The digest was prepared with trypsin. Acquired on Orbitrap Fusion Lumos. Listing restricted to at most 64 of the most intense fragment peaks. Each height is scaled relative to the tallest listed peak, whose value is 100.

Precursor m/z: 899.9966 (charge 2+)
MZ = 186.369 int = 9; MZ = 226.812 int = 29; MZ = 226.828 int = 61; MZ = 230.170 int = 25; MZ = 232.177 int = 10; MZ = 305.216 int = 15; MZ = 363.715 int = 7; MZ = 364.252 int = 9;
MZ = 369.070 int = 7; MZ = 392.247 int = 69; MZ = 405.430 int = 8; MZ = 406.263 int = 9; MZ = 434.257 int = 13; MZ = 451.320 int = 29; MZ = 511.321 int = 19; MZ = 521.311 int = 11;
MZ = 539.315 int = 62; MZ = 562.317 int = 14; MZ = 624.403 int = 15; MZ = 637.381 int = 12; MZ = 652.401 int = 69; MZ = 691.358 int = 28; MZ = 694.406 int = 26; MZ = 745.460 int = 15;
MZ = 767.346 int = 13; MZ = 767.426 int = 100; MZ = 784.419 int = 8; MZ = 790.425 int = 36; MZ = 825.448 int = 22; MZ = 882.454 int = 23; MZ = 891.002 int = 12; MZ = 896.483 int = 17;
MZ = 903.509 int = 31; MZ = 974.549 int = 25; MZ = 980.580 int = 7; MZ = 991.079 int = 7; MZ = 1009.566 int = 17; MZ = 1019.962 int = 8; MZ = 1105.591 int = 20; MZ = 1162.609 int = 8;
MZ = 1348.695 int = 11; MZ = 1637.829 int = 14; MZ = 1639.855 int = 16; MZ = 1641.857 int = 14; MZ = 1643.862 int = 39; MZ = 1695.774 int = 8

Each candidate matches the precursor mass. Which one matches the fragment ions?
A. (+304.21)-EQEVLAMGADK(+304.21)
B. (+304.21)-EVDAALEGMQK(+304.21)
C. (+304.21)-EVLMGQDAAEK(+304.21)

Option A: (+304.21)-EQEVLAMGADK(+304.21). Matched b and y ions stand at 14 for A, 8 for B and 3 for C.

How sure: firm
Peak labels:
* 451.320 = y1 +K(+304.21)
* 637.381 = y3 +AD
* 694.406 = y4 +G
* 825.448 = y5 +M
* 896.483 = y6 +A
* 1009.566 = y7 +L
* 434.257 = b1 +(+304.21)-E
* 562.317 = b2 +Q
* 691.358 = b3 +E
* 790.425 = b4 +V
* 903.509 = b5 +L
* 974.549 = b6 +A
* 1105.591 = b7 +M
* 1162.609 = b8 +G
* 406.263 = a1
* 305.216 = tag ion